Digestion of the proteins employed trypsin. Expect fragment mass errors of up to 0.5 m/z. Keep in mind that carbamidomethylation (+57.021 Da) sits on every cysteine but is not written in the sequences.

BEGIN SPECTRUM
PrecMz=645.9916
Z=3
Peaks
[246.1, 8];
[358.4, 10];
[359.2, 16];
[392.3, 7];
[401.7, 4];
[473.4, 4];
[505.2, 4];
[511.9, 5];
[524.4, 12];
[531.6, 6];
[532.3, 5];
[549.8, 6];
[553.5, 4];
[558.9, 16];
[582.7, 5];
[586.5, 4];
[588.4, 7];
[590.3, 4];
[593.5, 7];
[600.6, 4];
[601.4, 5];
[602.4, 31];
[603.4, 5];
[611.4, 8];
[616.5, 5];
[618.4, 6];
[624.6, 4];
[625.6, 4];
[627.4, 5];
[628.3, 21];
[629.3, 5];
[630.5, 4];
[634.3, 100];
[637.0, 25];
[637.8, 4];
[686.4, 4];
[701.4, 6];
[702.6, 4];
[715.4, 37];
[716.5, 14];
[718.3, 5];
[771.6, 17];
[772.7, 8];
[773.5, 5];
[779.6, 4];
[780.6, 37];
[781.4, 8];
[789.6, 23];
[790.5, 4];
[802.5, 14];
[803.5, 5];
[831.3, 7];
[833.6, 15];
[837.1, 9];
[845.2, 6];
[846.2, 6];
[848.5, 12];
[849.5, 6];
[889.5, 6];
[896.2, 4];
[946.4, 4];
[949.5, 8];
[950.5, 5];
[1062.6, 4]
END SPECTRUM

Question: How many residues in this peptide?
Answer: Peptide length = 17 residues.

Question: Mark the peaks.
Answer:
- 392.3: y3
- 505.2: y4
- 618.4: y5
- 715.4: y6
- 358.4: y6^2+
- 802.5: y7
- 889.5: y8
- 553.5: y10^2+
- 789.6: y14^2+
- 246.1: b2
- 359.2: b3
- 718.3: b6
- 946.4: b8
- 524.4: b9^2+
- 611.4: b11^2+
- 780.6: y14-H2O^2+
- 837.1: y15-H2O^2+
- 558.9: b10-H2O^2+
- 602.4: b11-H2O^2+

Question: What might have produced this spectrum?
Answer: MNIPFDLDTSSPLINMK (prob. 99%)

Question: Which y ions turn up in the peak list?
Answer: y3, y4, y5, y6, y7, y8, y10 and y14.